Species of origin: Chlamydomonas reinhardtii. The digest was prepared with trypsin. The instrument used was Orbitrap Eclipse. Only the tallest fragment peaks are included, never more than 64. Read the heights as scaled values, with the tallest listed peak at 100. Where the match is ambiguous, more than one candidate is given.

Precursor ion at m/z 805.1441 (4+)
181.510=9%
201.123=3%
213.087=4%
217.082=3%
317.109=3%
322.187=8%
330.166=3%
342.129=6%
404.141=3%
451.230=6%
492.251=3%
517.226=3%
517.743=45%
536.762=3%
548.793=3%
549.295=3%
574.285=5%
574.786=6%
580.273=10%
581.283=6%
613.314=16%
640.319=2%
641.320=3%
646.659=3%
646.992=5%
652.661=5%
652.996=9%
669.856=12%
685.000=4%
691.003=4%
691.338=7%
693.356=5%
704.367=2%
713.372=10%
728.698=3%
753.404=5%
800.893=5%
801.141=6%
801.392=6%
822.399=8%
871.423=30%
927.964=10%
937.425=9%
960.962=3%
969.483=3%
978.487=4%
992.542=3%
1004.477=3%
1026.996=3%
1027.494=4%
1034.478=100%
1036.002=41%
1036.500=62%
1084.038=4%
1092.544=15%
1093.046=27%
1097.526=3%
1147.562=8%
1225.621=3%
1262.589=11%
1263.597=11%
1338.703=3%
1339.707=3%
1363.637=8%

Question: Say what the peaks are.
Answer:
201.12: int LS
213.09: int PD
217.08: int TD
317.11: int SND
322.19: y2
330.17: int ELS
342.13: int PDE
404.14: int SSND
451.23: y3
492.25: b8²⁺
517.74: y8²⁺
548.79: b9²⁺
549.30: b9²⁺ isotope
574.29: y9²⁺
574.79: y9²⁺ isotope
580.27: y4
581.28: b15³⁺
613.31: b10²⁺
640.32: b5
652.66: b17³⁺
653.00: b17³⁺ isotope
669.86: b11²⁺
691.00: b18³⁺
691.34: b18³⁺ isotope
693.36: y5
704.37: b12-H2O²⁺
713.37: b12²⁺
728.70: b19³⁺
753.40: b6
800.89: prec-NH3⁴⁺
801.14: prec-NH3⁴⁺ isotope
801.39: prec-NH3⁴⁺ 2nd isotope
822.40: y6
871.42: b15²⁺
927.96: b16²⁺
937.43: y7
969.48: b17-H2O²⁺
978.49: b17²⁺
1027.00: b18-H2O²⁺
1027.49: b18-NH3²⁺
1034.48: y8
1036.00: b18²⁺
1036.50: b18²⁺ isotope
1084.04: b19-NH3²⁺
1092.54: b19²⁺
1093.05: b19²⁺ isotope
1147.56: y9
1225.62: b10
1262.59: y10
1263.60: y10 isotope
1338.70: b11
1339.71: b11 isotope
1363.64: y11

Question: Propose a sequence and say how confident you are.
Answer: KYNPHITELELSSNDLTDLPDELEEFR
Estimated confidence: high

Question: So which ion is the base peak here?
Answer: The peak at m/z 1034.478 belongs to y8, i.e. the last 8 residues (PDELEEFR), charge 1+.

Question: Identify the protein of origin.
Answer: Dynein regulatory complex subunit 7 (DRC7, A8JAM0), residues 49 to 75; the same sequence is also encoded elsewhere (other genes: 1).

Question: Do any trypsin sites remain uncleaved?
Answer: 1 (after K1).